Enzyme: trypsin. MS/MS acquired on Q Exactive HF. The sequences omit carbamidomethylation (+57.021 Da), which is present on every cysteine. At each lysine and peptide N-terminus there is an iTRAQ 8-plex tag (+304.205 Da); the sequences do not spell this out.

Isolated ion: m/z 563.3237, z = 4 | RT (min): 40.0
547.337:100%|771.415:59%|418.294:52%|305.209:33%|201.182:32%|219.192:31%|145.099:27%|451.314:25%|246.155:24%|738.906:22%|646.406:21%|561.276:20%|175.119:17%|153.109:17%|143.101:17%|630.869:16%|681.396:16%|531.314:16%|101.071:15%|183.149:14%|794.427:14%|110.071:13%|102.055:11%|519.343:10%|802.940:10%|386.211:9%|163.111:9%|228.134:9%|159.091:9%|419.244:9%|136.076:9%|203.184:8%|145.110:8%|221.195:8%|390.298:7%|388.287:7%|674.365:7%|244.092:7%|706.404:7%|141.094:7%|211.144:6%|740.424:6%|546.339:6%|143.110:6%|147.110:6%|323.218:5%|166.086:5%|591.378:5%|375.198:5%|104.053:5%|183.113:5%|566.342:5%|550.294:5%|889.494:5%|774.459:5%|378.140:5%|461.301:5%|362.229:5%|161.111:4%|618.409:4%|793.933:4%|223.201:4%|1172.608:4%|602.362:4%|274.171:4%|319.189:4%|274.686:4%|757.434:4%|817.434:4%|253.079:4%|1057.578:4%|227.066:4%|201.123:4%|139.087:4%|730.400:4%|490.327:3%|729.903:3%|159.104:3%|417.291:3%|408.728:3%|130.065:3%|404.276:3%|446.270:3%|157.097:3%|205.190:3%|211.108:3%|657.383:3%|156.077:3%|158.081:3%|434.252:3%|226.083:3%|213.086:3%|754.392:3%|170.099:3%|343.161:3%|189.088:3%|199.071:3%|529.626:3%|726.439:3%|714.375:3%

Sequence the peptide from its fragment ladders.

Given a precursor m/z of 563.3237 and a charge of 4+, the neutral mass equals 2249.266 Da.

The y ladder begins at 19.018 (water plus a proton) and is read from the C-terminus:
y1 175.119: +156.101 = R
y2 246.155: +71.036 = A
y3 375.198: +129.043 = E
y4 561.276: +186.078 = W
y5 674.365: +113.089 = L/I
y6 771.415: +97.050 = P
From the final y ion to the full peptide (MH+): 1478.86 = an unassigned stretch

b series from the N-terminal end, starting value H+ (1.007):
b1 418.294: +417.287 = L/I with the terminal +304.21
b2 547.337: +129.043 = E
b3 646.406: +99.069 = V
b4 774.459: +128.053 = Q
b5 889.494: +115.035 = D

Given the precursor mass, the b ion at 889.494 and the y ion at 771.415 break bonds that are 590.37 apart: an unassigned stretch

What the steps support is LEVQD[gap 590.37]PLWEAR; they leave the rest open. Mass does not tell L from I, so L stands for either.

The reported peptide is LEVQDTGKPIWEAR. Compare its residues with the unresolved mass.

- TGK(itraq8): calculated 590.369, observed 590.37
The whole peptide comes to 2249.263 Da, against 2249.266 measured.

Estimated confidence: confident
Peak assignments:
101.071,imm(Q)
102.055,imm(E)
159.091,imm(W)
175.119,y1
183.149,int. PI-CO
211.144,int. PI
228.134,int. VQ
244.092,int. QD
246.155,y2
305.209,cleaved tag
343.161,int. VQD
375.198,y3
386.211,y6++
390.298,a1
418.294,b1
490.327,int. GK
519.343,a2
547.337,b2
561.276,y4
591.378,int. TGK
602.362,y7++
618.409,a3
630.869,y8++
646.406,b3
674.365,y5
681.396,y9++
706.404,int. DTGK
729.903,y10-H2O++
730.400,y10-NH3++
738.906,y10++
740.424,b8++
754.392,y6-NH3
757.434,b4-NH3
771.415,y6
774.459,b4
793.933,y11-H2O++
794.427,y11-NH3++
802.940,y11++
889.494,b5